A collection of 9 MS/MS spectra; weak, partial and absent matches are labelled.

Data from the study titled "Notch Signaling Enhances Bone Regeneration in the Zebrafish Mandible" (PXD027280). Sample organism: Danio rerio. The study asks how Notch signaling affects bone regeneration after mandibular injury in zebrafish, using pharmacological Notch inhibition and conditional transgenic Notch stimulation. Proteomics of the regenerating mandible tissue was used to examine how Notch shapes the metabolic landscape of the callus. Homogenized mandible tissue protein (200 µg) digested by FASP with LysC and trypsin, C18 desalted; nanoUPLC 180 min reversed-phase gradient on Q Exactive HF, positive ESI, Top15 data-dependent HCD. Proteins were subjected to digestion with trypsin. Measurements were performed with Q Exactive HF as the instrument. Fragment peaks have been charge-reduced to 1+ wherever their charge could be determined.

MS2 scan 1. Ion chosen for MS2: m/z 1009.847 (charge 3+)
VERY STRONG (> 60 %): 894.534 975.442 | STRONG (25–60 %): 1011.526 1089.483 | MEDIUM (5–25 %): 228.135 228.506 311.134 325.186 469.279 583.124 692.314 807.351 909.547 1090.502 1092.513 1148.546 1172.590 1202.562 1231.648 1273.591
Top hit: QQLVELVVEQAFLEQALNPADTDSVDR
Confidence: probable, 90%
Taxon: Danio rerio
Ions assigned: 692.314 is y6, 807.351 is y7, 975.442 is y9, 1089.483 is y10, 1202.562 is y11, 1273.591 is y12, 469.279 is b4, 909.547 is b8, 228.135 is int LN, 325.186 is int LNP

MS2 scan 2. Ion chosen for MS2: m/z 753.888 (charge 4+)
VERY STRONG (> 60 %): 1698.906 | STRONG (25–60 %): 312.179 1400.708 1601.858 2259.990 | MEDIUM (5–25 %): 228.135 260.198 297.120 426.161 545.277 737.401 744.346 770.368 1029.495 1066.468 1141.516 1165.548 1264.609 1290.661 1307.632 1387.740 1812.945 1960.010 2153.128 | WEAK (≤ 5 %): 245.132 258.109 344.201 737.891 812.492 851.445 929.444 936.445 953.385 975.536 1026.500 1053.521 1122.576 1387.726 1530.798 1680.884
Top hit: LNEQEGVPSVFNPPPARPLQVNTTDHR
Confidence: probable, 90%
Taxon: Danio rerio
Ions assigned: 312.179 is y2, 1601.858 is y14, 1698.906 is y15, 1812.945 is y16, 1960.010 is y17, 228.135 is b2, 770.368 is b7, 1053.521 is b10, 1680.884 is y15-H2O, 936.445 is b9-H2O, 2153.128 is b20-H2O, 258.109 is int EQ

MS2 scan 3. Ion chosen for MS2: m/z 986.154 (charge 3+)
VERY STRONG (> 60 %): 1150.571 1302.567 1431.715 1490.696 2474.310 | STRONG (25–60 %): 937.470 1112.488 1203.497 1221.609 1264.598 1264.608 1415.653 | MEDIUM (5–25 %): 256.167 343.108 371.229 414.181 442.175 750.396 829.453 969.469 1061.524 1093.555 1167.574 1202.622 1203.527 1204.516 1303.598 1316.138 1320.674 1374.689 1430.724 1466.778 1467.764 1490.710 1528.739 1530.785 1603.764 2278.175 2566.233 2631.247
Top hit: AALAGGTTM(+15.99)IVDHVIPEPGC(+57.02)SLLEAFDR
Confidence: uncertain, 60%
Ions assigned: 1264.598 is y11, 1490.696 is y13, 1603.764 is y14, 256.167 is b3, 1466.778 is b15, 969.469 is y17-NH3++

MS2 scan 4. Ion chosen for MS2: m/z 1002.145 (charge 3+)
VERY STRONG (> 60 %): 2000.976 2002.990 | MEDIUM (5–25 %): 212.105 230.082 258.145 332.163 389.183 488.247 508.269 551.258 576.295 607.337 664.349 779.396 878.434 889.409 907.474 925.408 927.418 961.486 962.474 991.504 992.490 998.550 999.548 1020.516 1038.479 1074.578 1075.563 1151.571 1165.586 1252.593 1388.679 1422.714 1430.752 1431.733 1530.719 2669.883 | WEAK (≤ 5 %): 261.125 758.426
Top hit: HPDETTLMLIAAEC(+57.02)GLSEEQTAVWFR
Confidence: probable, 90%
Taxon: Danio rerio
Ions assigned: 508.269 is y3, 607.337 is y4, 907.474 is y7, 1165.586 is y9, 1252.593 is y10, 927.418 is y16++, 925.408 is b8, 1038.479 is b9, 1151.571 is b10, 576.295 is b10++, 1422.714 is b13, 258.145 is int GLS

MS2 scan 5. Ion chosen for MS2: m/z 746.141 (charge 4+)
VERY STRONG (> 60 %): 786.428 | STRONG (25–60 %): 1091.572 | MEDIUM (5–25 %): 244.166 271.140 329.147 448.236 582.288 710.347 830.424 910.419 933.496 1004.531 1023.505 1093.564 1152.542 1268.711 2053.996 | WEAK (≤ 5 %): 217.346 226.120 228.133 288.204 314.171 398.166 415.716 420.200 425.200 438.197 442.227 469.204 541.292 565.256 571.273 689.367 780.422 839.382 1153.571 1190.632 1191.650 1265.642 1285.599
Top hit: VVPDGQALQEALELAEQVSAFPQLC(+57.02)LR
Confidence: probable, 90%
Taxon: Danio rerio
Ions assigned: 288.204 is y2, 448.236 is y3, 689.367 is y5, 786.428 is y6, 933.496 is y7, 1004.531 is y8, 1091.572 is y9, 1190.632 is y10, 780.422 is b8, 226.120 is int PQ, 228.133 is int QV, 314.171 is int EAL, 329.147 is int QEA, 398.166 is int PDGQ, 442.227 is int ALQE, 469.204 is int PDGQA, 582.288 is int PDGQAL

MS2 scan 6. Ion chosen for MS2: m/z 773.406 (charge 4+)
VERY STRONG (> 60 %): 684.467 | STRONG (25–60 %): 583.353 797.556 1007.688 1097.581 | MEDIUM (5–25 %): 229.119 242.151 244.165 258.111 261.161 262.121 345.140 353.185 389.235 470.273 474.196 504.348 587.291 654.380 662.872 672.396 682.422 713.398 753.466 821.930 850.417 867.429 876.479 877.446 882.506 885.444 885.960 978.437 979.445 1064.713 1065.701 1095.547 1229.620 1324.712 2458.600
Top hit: ENTFLYVEVLLQESTGGLSQEAVLSHVK
Confidence: probable, 90%
Taxon: Danio rerio
Ions assigned: 470.273 is y4, 583.353 is y5, 682.422 is y6, 753.466 is y7, 882.506 is y8, 1097.581 is y10, 1324.712 is y13, 662.872 is y13++, 713.398 is y14++, 885.444 is y17++, 345.140 is b3, 867.429 is b7, 1095.547 is b9, 474.196 is b4-H2O, 587.291 is b5-H2O, 978.437 is b8-H2O, 979.445 is b8-NH3

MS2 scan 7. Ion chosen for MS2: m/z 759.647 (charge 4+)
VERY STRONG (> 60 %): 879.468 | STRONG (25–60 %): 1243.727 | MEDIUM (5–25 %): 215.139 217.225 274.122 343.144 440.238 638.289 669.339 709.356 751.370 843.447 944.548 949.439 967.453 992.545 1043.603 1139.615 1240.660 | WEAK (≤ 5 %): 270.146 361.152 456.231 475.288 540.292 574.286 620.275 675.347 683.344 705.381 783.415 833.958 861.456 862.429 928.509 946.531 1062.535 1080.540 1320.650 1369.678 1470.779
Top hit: EISHGNIESLATVTLTETFIPLEAGQHK
Confidence: probable, 90%
Taxon: Danio rerio
Ions assigned: 540.292 is y5, 669.339 is y6, 879.468 is y8, 440.238 is y8++, 992.545 is y9, 1139.615 is y10, 1240.660 is y11, 1470.779 is y13, 638.289 is b6, 751.370 is b7, 967.453 is b9, 1080.540 is b10, 783.415 is b15++, 861.456 is y8-H2O, 862.429 is y8-NH3, 833.958 is y15-H2O++, 620.275 is b6-H2O, 949.439 is b9-H2O, 1062.535 is b10-H2O, 215.139 is a2

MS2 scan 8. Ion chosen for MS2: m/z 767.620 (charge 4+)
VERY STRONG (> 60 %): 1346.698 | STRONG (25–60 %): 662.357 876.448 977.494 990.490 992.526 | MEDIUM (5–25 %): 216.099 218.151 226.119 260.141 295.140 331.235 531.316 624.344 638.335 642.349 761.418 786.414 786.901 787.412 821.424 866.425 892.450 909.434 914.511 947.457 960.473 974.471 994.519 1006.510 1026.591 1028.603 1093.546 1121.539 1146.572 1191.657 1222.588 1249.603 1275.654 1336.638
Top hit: SLTVVHFHAPWAPQC(+57.02)SQMNDVMAELAK
Confidence: secure, 99%
Taxon: Danio rerio
Ions assigned: 218.151 is y2, 331.235 is y3, 531.316 is y5, 662.357 is y6, 761.418 is y7, 876.448 is y8, 990.490 is y9, 1121.539 is y10, 1249.603 is y11, 1336.638 is y12, 992.526 is b9, 1275.654 is b11, 638.335 is b11++, 1346.698 is b12, 786.414 is b14++, 866.425 is b15++, 974.471 is b26+++, 216.099 is int SQ, 226.119 is int PQ

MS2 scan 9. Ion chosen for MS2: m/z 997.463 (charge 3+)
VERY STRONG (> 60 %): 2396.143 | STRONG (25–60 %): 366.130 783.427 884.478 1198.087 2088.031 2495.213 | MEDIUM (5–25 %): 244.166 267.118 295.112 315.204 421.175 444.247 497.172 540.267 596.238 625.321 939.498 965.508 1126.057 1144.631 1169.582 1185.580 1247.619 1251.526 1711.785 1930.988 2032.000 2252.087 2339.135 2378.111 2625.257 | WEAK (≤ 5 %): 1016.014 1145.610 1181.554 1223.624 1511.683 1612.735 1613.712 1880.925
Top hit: SDYMVGSYGPRPDEYEFLTPLEEAPK
Confidence: secure, 99%
Taxon: Danio rerio
Ions assigned: 244.166 is y2, 315.204 is y3, 444.247 is y4, 783.427 is y7, 884.478 is y8, 1144.631 is y10, 1016.014 is y17++, 2088.031 is y18, 1126.057 is y19++, 1169.582 is y20++, 1198.087 is y21++, 1247.619 is y22++, 2625.257 is y23, 366.130 is b3, 497.172 is b4, 596.238 is b5, 2378.111 is y21-NH3, 267.118 is int YM-CO, 295.112 is int YM, 540.267 is int PLEEA